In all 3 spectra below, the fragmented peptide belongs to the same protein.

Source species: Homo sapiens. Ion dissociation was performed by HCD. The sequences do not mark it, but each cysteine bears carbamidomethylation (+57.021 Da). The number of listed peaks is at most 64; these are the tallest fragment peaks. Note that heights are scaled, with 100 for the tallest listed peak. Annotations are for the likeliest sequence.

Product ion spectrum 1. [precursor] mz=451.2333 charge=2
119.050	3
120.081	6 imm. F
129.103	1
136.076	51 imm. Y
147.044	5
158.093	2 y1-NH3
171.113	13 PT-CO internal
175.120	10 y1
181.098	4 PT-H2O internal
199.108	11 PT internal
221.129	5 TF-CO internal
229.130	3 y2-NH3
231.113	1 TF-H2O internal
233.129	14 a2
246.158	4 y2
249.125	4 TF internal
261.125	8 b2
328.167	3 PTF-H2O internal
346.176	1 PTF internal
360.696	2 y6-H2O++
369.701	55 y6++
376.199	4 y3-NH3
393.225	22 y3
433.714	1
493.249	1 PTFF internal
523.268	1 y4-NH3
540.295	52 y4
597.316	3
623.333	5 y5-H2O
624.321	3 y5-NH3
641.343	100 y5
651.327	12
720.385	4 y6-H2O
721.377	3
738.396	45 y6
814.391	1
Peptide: YPTFFAR (very high)

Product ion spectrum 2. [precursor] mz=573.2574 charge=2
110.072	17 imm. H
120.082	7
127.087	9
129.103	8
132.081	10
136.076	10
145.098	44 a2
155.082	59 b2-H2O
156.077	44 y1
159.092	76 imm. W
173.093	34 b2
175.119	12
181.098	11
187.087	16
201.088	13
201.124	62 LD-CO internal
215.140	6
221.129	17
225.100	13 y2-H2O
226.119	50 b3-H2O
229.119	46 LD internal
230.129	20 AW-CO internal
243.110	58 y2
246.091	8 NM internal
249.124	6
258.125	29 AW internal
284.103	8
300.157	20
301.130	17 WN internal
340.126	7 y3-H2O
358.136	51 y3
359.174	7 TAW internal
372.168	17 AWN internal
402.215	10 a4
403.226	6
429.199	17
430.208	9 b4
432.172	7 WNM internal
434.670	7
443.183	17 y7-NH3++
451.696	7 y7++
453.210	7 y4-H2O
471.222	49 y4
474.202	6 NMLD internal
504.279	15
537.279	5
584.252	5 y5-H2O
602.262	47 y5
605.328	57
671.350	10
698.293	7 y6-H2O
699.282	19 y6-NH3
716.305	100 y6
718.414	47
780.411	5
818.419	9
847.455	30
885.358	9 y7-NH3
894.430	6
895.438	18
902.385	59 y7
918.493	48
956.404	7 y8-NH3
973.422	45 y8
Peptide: ATAWNMLDSH (very high)

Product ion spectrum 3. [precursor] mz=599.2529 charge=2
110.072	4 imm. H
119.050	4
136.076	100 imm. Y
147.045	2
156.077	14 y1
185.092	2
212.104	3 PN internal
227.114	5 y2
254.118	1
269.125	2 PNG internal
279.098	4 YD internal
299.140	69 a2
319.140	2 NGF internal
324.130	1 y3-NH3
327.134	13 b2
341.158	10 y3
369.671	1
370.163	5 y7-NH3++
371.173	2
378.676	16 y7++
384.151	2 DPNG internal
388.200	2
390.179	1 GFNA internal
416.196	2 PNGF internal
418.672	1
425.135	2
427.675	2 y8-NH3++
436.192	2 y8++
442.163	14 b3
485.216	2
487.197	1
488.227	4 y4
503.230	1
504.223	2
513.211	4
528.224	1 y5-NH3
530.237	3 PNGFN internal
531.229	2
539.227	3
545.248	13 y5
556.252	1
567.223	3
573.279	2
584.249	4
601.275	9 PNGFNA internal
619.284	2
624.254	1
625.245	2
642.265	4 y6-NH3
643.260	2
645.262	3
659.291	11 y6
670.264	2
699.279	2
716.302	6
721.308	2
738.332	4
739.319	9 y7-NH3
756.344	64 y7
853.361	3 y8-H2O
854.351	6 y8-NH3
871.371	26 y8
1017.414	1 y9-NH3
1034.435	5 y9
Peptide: YYDPNGFNAH (very high)

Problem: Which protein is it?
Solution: Galactosylceramide sulfotransferase (GAL3ST1, Q99999).

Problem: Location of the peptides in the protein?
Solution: YPTFFAR (117-123), YYDPNGFNAH (203-212), ATAWNMLDSH (297-306).

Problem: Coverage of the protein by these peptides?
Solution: In residues: 27 of 423, or 6%.